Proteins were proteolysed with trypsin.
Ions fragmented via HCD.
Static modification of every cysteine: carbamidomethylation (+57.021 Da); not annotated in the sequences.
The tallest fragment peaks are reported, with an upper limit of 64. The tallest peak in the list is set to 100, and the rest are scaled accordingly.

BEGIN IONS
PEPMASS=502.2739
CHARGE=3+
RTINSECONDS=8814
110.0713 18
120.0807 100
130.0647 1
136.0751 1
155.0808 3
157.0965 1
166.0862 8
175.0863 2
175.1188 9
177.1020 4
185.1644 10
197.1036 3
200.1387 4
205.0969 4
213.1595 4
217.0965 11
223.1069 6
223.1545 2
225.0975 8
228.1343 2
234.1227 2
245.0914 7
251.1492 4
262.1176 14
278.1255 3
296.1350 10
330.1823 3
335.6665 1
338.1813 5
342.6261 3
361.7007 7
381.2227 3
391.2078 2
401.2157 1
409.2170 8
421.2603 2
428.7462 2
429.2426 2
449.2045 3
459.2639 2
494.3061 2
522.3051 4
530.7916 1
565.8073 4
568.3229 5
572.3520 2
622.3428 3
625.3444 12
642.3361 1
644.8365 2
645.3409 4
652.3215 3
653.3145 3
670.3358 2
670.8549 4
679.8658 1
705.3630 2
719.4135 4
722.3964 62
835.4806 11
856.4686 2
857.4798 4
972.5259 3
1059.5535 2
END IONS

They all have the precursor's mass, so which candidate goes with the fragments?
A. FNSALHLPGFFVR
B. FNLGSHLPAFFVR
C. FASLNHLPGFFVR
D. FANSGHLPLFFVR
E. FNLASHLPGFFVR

Pick E, FNLASHLPGFFVR.

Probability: 99%
What each peak is: immonium H = 110.0713; immonium F = 120.0807; internal PG = 155.0808; y_1 = 175.1188; internal GF-CO = 177.1020; internal SH-CO = 197.1036; internal NL-CO = 200.1387; internal GF = 205.0969; internal HL-CO = 223.1545; internal SH = 225.0975; internal NL = 228.1343; a_2 = 234.1227; b_2-NH3 = 245.0914; internal HL = 251.1492; b_2 = 262.1176; internal ASH-H2O = 278.1255; internal ASH = 296.1350; b_6++ = 335.6665; internal SHL = 338.1813; y_6++ = 361.7007; internal LASH = 409.2170; y_3 = 421.2603; y_10++ = 565.8073; y_4 = 568.3229; y_11++ = 622.3428; y_5 = 625.3444; a_6 = 642.3361; b_6-H2O = 652.3215; b_6 = 670.3358; y_12-NH3++ = 670.8549; y_6-NH3 = 705.3630; y_6 = 722.3964; y_7 = 835.4806; y_8 = 972.5259; y_9 = 1059.5535